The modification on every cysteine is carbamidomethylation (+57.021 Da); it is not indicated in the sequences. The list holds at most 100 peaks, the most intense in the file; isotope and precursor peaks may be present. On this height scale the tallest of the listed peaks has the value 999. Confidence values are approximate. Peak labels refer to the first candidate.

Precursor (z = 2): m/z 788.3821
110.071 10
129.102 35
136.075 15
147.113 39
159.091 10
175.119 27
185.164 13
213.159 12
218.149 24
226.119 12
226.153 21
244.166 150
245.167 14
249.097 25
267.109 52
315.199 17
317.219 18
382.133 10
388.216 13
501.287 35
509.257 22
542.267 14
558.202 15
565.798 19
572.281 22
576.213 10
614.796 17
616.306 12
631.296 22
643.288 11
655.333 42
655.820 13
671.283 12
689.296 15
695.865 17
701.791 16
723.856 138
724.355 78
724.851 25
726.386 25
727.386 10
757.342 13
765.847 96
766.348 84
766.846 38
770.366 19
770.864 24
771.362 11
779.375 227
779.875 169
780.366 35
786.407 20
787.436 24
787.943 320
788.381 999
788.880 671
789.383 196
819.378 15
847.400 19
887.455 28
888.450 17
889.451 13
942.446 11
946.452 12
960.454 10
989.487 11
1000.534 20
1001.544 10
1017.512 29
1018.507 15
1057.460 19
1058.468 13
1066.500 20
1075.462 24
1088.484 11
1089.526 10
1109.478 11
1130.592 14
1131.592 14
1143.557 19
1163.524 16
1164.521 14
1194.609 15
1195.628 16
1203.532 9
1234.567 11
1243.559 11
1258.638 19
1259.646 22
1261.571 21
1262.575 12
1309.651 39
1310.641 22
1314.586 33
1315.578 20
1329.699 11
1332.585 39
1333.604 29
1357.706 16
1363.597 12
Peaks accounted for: 147.113 y1 +K, 244.166 y2 +P, 315.199 y3 +A, 501.287 y4 +W, 616.306 y5 +D, 786.407 y7 +GI, 887.455 y8 +T, 1000.534 y9 +I, 1194.609 y11 +GH, 1309.651 y12 +N(deam), 655.333 y12²⁺, 723.856 y13²⁺ +H, 267.109 b2 +EH, 382.133 b3 +N(deam), 576.213 b5 +GH, 689.296 b6 +I, 960.454 b9 +TGI, 1075.462 b10 +D, 1261.571 b11 +W, 1332.585 b12 +A, 129.102 y1-H2O, 226.153 y2-H2O, 249.097 b2-H2O, 558.202 b5-H2O, 671.283 b6-H2O, 942.446 b9-H2O, 1057.460 b10-H2O, 1243.559 b11-H2O, 1314.586 b12-H2O, 779.375 parent-H2O²⁺, 788.381 parent²⁺, 110.071 imm(H), 159.091 imm(W), 245.167 y2 M+1, 724.355 y13²⁺ M+1, 724.851 y13²⁺ M+2, 779.875 parent-H2O²⁺ M+1, 788.880 parent²⁺ M+1, 789.383 parent²⁺ M+2, 1001.544 y9 M+1, 1058.468 b10-H2O M+1, 1262.575 b11 M+1
Sequence: EHN(deam)GHITGIDWAPK
Assignment confidence: confident, 99%
Not ruled out: nothing close
Molecular formula: C70H102N20O22; Calculated mass: 1574.7478 Da; Precursor error: +1.2 ppm; Bonds covered: 11 of 13

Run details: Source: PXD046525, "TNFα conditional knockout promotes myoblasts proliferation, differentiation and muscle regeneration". The sample was taken from Mus musculus. Recorded for this sample: material: primary myoblasts; genotype: floxed control (Tnf flox); time: 2 days differentiation; extract: nuclear protein fraction. The protein sample was treated with trypsin for digestion. The fragmentation method was HCD, and the measurements were made on Orbitrap Exploris 480.